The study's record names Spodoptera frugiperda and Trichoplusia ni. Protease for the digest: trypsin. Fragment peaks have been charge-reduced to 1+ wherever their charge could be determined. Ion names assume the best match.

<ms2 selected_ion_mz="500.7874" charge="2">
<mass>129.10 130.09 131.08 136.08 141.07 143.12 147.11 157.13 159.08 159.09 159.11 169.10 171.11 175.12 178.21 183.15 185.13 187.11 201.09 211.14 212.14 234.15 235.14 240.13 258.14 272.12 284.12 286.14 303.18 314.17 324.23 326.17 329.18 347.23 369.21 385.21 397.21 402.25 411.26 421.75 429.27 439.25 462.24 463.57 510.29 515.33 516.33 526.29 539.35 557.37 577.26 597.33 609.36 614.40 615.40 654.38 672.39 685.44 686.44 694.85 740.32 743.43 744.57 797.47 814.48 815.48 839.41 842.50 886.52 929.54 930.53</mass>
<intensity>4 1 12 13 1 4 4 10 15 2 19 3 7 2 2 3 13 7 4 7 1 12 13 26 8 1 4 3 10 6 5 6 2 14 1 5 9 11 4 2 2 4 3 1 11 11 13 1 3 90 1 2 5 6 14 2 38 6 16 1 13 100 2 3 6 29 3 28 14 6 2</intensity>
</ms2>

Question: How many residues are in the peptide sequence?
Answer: It has 10 residues.

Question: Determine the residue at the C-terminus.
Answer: Residue: lysine (K).

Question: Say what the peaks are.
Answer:
m/z 147.11: y1
m/z 234.15: y2
m/z 347.23: y3
m/z 557.37: y5
m/z 672.39: y6
m/z 743.43: y7
m/z 842.50: y8
m/z 421.75: y8(2+)
m/z 159.08: b2
m/z 258.14: b3
m/z 329.18: b4
m/z 129.10: y1-H2O
m/z 130.09: y1-NH3
m/z 539.35: y5-H2O
m/z 654.38: y6-H2O
m/z 141.07: b2-H2O
m/z 240.13: b3-H2O
m/z 131.08: a2
m/z 143.12: VA-CO internal
m/z 159.11: SV-CO internal
m/z 169.10: SV-H2O internal
m/z 171.11: VA internal
m/z 183.15: PL-CO internal
m/z 187.11: SV internal
m/z 211.14: PL internal
m/z 284.12: ADP internal
m/z 286.14: VAD internal
m/z 324.23: PLL internal
m/z 326.17: DPL internal
m/z 397.21: ADPL internal
m/z 411.26: PLLS internal
m/z 439.25: DPLL internal

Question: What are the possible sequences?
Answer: ASVADPLLSK
Confidence: very strong

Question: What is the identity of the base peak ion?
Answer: The ion y7 accounts for m/z 743.43: the last 7 residues (ADPLLSK), charge 1+.